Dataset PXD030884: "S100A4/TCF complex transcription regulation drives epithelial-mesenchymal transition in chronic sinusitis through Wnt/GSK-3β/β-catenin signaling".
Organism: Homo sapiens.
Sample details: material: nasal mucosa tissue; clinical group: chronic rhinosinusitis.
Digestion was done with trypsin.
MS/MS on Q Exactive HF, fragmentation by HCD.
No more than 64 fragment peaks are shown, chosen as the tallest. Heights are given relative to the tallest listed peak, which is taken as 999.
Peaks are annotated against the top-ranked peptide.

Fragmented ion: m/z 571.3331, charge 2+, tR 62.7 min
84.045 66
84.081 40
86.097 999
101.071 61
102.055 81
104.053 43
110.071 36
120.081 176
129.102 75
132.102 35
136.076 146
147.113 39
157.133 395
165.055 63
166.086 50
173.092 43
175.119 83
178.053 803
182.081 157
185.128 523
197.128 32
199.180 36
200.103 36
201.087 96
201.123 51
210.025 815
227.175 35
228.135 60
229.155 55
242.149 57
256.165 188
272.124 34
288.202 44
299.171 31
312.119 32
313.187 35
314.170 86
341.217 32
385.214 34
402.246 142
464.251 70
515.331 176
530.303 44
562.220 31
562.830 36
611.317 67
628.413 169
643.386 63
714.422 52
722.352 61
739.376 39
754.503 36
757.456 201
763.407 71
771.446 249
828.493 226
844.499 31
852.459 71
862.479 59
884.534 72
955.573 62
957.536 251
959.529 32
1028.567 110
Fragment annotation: 175.119 y(1)+ +R; 288.202 y(2)+ +L; 402.246 y(3)+ +N; 515.331 y(4)+ +L; 628.413 y(5)+ +L; 757.456 y(6)+ +E; 828.493 y(7)+ +A; 957.536 y(8)+ +E; 1028.567 y(9)+ +A; 185.128 b(2)+ +LA; 314.170 b(3)+ +E; 157.133 a(2)+; 173.092 internal-AE-CO; 199.180 internal-LL-CO; 201.087 internal-AE; 227.175 internal-LL; 228.135 internal-LN; 272.124 internal-AEA; 341.217 internal-LLN; 84.045 Imm-E-H2O; 86.097 Imm-L/I; 102.055 Imm-E
Possible peptides:
- LAEAELLNLR: confident, 99%
Mods: none
Error: +1.2 ppm
Bonds covered: 9 of 9
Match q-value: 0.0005
Protein match: Transketolase (TKT, P29401)
Location: 92-101
Taxon: Homo sapiens
Stretches of unproven order: none